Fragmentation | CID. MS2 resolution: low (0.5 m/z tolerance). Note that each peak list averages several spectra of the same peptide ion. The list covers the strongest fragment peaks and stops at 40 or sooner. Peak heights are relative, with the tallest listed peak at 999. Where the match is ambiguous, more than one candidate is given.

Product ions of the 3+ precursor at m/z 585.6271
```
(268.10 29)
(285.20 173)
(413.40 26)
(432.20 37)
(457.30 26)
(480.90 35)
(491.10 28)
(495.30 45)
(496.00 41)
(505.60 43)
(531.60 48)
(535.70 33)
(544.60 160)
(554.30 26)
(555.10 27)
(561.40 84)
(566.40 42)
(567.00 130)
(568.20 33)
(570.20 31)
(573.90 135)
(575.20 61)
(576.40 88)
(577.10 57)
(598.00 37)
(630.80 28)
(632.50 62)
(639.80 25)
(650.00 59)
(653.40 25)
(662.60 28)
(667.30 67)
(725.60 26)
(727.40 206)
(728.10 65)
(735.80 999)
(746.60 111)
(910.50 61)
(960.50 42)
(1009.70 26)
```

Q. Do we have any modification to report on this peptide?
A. The answer is no.

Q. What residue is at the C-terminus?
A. R, arginine.

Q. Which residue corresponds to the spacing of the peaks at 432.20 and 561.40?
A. gap=129.20; residue=glutamate (E); residue mass=129.04

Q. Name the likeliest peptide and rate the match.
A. NGLPIATAGDVNAEEQR
Assignment confidence: high

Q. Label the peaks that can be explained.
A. 268.10 = b3-NH3 | 285.20 = b3 | 432.20 = y3 | 480.90 = y8++ | 495.30 = b5 | 544.60 = y10++ | 561.40 = y4 | 566.40 = b6 | 598.00 = b13++ | 630.80 = y12++ | 632.50 = y5 | 662.60 = b14++ | 667.30 = b7 | 735.80 = y14++ | 746.60 = y6 | 910.50 = b10 | 960.50 = y8 | 1009.70 = b11

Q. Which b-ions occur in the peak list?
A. b3, b5, b6, b7, b10, b11, b13 and b14.

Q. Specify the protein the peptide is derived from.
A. Uncharacterized protein C23D3.16 (SPAC23D3.16, C6Y4A8), residues 25 to 41.